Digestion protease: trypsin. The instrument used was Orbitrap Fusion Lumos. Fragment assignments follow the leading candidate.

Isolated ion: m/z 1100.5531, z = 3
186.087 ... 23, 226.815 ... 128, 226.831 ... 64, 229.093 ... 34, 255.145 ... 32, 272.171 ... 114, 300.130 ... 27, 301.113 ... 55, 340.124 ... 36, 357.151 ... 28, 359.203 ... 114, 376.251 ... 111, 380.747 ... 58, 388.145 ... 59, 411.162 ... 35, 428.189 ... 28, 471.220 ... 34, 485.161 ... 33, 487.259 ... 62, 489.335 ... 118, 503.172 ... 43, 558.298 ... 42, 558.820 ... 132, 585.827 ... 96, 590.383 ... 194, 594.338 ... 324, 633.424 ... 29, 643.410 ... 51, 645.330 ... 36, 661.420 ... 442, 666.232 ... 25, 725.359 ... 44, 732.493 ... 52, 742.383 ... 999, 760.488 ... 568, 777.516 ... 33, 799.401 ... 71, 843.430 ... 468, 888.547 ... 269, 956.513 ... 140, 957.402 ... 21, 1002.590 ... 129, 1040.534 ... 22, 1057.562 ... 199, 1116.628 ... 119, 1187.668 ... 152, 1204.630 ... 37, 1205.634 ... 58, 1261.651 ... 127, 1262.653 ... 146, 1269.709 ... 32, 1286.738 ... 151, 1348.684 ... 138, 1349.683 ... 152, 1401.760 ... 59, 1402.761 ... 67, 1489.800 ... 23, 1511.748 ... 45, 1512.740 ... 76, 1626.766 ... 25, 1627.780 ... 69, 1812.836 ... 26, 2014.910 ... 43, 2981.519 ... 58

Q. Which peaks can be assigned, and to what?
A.
  272.17 y2
  359.20 y3
  487.26 y4
  558.30 y5
  645.33 y6
  742.38 y7
  843.43 y8
  956.51 y9
  1057.56 y10
  1204.63 y11
  1261.65 y12
  1348.68 y13
  1511.75 y14
  1626.77 y15
  376.25 b1
  489.34 b2
  590.38 b3
  661.42 b4
  760.49 b5
  888.55 b6
  1002.59 b7
  1116.63 b8
  1187.67 b9
  1286.74 b10
  1401.76 b11
  255.15 y2-NH3
  725.36 y7-NH3
  1040.53 y10-NH3
  643.41 b4-H2O
  1269.71 b10-NH3
  633.42 a4
  732.49 a5
  186.09 int NA
  229.09 int NN
  300.13 int NNA
  301.11 int GQD
  357.15 int QNN
  388.15 int DSGQ
  428.19 int QNNA
  471.22 int PSAQS
  1262.65 y12 13C
  1349.68 y13 13C
  1402.76 b11 13C
  1512.74 y14 13C

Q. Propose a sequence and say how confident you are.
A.
1. [TMTpro]-ALTAVQNNAVDSGQDYSGFTLTPSAQSPR [firm]